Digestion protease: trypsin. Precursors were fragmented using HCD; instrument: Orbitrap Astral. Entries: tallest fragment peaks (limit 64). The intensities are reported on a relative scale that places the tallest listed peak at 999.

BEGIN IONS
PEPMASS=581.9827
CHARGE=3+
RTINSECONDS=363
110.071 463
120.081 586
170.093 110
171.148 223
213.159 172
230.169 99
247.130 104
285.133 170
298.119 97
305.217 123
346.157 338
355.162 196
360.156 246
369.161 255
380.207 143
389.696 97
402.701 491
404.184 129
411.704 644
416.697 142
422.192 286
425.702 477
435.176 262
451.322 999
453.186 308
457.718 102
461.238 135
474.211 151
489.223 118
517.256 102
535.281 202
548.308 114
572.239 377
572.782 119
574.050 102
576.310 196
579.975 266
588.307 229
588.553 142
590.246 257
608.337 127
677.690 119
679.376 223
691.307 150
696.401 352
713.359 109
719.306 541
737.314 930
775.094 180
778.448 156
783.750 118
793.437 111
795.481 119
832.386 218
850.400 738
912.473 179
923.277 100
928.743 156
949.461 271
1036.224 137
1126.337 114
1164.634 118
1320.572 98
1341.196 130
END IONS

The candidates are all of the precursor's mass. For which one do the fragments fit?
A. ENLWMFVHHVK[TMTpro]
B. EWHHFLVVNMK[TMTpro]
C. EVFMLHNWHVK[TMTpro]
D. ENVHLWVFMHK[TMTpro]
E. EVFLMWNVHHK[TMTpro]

Option: B; peptide: EWHHFLVVNMK[TMTpro]. For the b and y ions, the match counts are 1 for A, 10 for B, 1 for C, 2 for D and 1 for E.

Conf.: 0.99
Explained peaks: y(1) at 451.322 | y(3) at 696.401 | y(4) at 795.481 | b(3) at 453.186 | b(4) at 590.246 | b(5) at 737.314 | b(5)++ at 369.161 | b(6) at 850.400 | b(6)++ at 425.702 | b(7) at 949.461 | y(3)-NH3 at 679.376 | y(4)-NH3 at 778.448 | b(2)-H2O at 298.119 | b(3)-H2O at 435.176 | b(4)-H2O at 572.239 | b(5)-H2O at 719.306 | b(5)-H2O++ at 360.156 | b(6)-H2O at 832.386 | b(6)-H2O++ at 416.697 | b(9)-H2O++ at 572.782 | parent-NH3+++ at 576.310 | int LV at 213.159 | int HF at 285.133 | int HHF at 422.192 | int HHFL at 535.281 | H immonium at 110.071 | F immonium at 120.081 | intact tag at 305.217